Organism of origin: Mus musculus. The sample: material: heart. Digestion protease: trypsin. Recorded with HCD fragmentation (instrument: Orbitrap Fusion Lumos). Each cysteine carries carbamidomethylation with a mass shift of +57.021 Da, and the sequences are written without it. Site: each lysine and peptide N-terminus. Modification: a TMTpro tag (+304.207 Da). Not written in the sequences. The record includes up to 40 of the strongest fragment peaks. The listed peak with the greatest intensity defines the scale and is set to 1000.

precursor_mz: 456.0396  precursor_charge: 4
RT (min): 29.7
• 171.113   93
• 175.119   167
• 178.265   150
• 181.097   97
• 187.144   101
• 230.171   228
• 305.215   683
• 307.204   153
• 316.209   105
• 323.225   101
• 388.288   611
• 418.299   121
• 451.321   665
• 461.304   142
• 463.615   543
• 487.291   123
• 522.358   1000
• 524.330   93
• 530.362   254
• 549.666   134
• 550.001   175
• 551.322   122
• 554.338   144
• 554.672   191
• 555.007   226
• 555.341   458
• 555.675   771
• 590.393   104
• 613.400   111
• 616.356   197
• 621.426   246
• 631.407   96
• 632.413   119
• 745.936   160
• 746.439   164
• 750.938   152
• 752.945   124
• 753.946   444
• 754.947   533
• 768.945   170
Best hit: LRAEAQQLRK
Match probability: 0.90
Modifications: only the fixed ones; Cleavages seen: 6 of 9; Taxon: Mus musculus
Assignments: 451.321: y1, 524.330: y6++, 418.299: b1, 323.225: b3++, 487.291: b6++, 551.322: b7++, 590.393: y2-NH3, 305.215: whole tag